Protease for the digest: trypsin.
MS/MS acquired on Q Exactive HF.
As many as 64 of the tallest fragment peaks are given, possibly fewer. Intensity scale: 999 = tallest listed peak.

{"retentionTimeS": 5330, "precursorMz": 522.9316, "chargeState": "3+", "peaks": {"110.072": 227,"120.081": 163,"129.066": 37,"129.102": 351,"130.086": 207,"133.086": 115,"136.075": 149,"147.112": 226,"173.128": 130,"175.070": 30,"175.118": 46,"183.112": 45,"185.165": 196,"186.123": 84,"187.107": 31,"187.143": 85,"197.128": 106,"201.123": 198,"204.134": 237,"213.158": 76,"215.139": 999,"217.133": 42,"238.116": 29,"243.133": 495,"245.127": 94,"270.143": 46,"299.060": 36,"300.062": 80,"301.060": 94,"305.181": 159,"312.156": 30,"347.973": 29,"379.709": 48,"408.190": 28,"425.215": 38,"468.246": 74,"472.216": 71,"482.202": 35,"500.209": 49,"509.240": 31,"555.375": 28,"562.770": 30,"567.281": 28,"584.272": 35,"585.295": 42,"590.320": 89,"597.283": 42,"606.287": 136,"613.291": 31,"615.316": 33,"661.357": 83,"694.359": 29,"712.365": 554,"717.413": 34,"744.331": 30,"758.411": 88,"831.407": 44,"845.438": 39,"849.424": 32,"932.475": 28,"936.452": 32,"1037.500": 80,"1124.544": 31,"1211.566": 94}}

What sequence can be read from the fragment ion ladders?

The precursor m/z of 522.9316 at charge 3+ translates to a neutral mass of 1565.773 Da.

y series, read from the C-terminus, beginning at water plus a proton (19.018):
y1 147.112: +128.094 = K
y2 204.134: +57.022 = G
y3 305.181: +101.047 = T
y4 468.246: +163.065 = Y
y5 615.316: +147.070 = F
y6 712.365: +97.049 = P
y7 849.424: +137.059 = H
y8 936.452: +87.028 = S
y9 1037.500: +101.048 = T
y10 1124.544: +87.044 = S
y11 1211.566: +87.022 = S
MH+ - last y ion: 355.21 = residues not identified by this step

Putting the steps together: <355.21>SSTSHPFYTGK. This is not a full sequence.

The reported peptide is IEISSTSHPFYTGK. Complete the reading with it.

Gap 355.21 -> IEI (355.211)
Its calculated mass is 1565.773 Da, and the precursor gives 1565.773.

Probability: 0.99
Ions assigned: {"110.072": "immonium H", "120.081": "immonium F", "129.102": "y_1-H2O", "130.086": "y_1-NH3", "136.075": "immonium Y", "147.112": "y_1", "173.128": "int(IS-CO)", "175.070": "int(SS)", "183.112": "int(IS-H2O)", "186.123": "y_2-H2O", "187.107": "y_2-NH3", "201.123": "int(IS)", "204.134": "y_2", "215.139": "a_2", "217.133": "int(PF-CO)", "243.133": "b_2", "245.127": "int(PF)", "305.181": "y_3", "408.190": "int(PFY)", "425.215": "y_7 2+", "468.246": "y_4", "509.240": "int(PFYT)", "562.770": "y_10 2+", "597.283": "y_11-H2O 2+", "606.287": "y_11 2+", "615.316": "y_5", "694.359": "y_6-H2O", "712.365": "y_6", "831.407": "y_7-H2O", "849.424": "y_7", "936.452": "y_8", "1037.500": "y_9", "1124.544": "y_10", "1211.566": "y_11"}